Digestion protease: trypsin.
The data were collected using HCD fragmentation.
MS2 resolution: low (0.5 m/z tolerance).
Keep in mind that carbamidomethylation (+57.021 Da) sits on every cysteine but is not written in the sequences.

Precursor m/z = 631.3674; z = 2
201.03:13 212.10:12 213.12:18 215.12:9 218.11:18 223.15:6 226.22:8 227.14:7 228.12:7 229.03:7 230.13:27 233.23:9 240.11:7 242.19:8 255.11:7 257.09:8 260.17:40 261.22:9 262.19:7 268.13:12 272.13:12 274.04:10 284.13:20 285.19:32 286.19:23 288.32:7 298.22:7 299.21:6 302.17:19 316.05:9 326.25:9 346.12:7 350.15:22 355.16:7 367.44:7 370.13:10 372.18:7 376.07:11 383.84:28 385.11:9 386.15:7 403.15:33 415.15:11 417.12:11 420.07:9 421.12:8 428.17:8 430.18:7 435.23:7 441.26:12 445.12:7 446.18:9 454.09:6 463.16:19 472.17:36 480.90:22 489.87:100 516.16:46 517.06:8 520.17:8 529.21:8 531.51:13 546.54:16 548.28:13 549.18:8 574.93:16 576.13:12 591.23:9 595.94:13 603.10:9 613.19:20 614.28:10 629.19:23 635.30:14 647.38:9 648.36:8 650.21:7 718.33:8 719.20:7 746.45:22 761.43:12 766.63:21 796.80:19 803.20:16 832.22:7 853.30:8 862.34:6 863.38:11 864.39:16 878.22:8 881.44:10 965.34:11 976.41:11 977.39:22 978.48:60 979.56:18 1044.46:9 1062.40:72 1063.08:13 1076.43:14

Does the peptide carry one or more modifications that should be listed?
None to report.

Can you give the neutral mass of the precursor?
The calculation (m/z − 1.00728) × 2 returns 1260.720 Da.

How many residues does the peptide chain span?
Residues: 12.

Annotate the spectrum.
218.11,y2
346.12,y3
403.15,y4
516.16,y5
629.19,y6
383.84,y7^2
881.44,y8
441.26,y8^2
978.48,y9
489.87,y9^2
546.54,y10^2
574.93,y11^2
284.13,b3
746.45,b7
1044.46,b10
201.03,y2-17
385.11,y4-18
718.33,a7
517.06,y5+i
979.56,y9+i

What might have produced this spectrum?
#1 LGLPDHIIGQAK [99%]